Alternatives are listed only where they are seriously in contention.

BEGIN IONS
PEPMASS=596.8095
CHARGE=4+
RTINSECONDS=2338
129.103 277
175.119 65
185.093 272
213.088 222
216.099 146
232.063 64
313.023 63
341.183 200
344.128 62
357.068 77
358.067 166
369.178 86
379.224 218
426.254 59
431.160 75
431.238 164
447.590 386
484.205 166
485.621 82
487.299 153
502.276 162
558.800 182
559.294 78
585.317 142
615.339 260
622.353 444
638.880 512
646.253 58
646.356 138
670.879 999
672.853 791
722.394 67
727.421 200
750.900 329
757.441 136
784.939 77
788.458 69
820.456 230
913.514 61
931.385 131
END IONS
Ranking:
1) DPMSQSVADLPPKLQKM[+15.9949]AGGAAR, probability 99%
Modifications: oxidation on M17
Molecular formula: C100H170N30O33S2
Error: +4.2 ppm
Cleavages seen: 13 of 22
Source protein: G protein-activated inward rectifier potassium channel 1 (KCNJ3, P48549)
Position in protein: 461-483
Observed mass: 2383.209 Da
Residues whose order the peaks leave open: D1-P2, P12-M17, G19-A22
Ions assigned: 175.119 y1; 431.238 y5; 502.276 y6; 622.353 y12(2+); 670.879 y13(2+); 447.590 y13(3+); 727.421 y14(2+); 784.939 y15(2+); 820.456 y16(2+); 913.514 y18(2+); 213.088 b2; 344.128 b3; 431.160 b4; 646.253 b6; 931.385 b9; 585.317 y7-CH4SO; 638.880 y13-CH4SO(2+); 788.458 y16-CH4SO(2+); 185.093 a2; 216.099 int SQ

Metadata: Organism of origin: Homo sapiens. Fragmentation was done with HCD.